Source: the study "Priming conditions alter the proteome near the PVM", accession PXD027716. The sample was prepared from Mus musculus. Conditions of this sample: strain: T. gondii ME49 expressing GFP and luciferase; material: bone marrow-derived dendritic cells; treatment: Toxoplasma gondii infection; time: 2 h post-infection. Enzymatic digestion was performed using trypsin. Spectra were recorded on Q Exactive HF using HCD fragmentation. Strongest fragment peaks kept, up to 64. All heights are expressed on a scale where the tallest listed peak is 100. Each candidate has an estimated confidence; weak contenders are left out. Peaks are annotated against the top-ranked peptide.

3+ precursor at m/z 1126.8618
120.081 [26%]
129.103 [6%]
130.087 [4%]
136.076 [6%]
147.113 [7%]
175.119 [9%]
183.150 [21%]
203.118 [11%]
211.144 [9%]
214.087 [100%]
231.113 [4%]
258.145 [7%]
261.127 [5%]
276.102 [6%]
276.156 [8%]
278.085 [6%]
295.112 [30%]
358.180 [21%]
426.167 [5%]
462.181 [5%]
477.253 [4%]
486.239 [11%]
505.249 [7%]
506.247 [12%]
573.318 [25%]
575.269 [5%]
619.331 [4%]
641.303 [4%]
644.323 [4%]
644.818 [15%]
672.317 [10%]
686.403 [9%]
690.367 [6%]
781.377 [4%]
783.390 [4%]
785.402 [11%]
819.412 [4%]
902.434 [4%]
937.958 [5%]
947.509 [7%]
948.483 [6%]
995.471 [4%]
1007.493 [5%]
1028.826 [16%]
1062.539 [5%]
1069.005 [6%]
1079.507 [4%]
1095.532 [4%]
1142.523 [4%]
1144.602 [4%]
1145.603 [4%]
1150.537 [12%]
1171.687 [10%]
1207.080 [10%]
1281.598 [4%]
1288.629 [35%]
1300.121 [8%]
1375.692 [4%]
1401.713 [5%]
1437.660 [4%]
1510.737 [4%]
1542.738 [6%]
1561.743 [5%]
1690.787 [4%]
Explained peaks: y1 at 147.113; y2 at 276.156; y4 at 506.247; y5 at 619.331; y6 at 690.367; y7 at 819.412; y8 at 947.509; y9 at 1062.539; y11 at 1288.629; y11^2 at 644.818; y12 at 1401.713; y13 at 1561.743; y13^2 at 781.377; y14 at 1690.787; y15^2 at 902.434; y16^2 at 937.958; y17^2 at 995.471; y18^2 at 1069.005; y19^2 at 1150.537; y20^2 at 1207.080; y21^2 at 1300.121; y23^2 at 1437.660; y25^2 at 1542.738; y25^3 at 1028.826; b2 at 295.112; b4 at 505.249; b8 at 1079.507; y1-H2O at 129.103; y1-NH3 at 130.087; y2-H2O at 258.145; y25-CH4SO^2 at 1510.737; b2-CH4SO at 231.113; a4 at 477.253; int PI-CO at 183.150; int PI at 211.144; int IM(+15.99) at 261.127; int M(+15.99)Q at 276.102; int M(+15.99)PI at 358.180; int YFD at 426.167; int M(+15.99)QW at 462.181; int PIM(+15.99)Q at 486.239; int IM(+15.99)QW at 575.269; int PIM(+15.99)QW at 672.317; int PIM(+15.99)QWL at 785.402; imm F at 120.081; imm Y at 136.076
Best hit: FM(+15.99)PIM(+15.99)QWLYFDALEC(+57.02)LPEDKEALTEEK 99%
Mods: oxidation on M2, oxidation on M5 and carbamidomethylation on C15; Monoisotopic mass: 3377.5546 Da; Precursor mass error: +2.7 ppm; Share of listed intensity explained: 65%; Bonds covered: 21 of 26; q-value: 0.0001; Protein match: Ubiquitin-like modifier-activating enzyme 1 (Uba1, Q02053); Measured neutral mass: 3377.564 Da; Stretches of unproven order: F1-M2, P3-I4, M5-Q6, P17-E18, T24-E25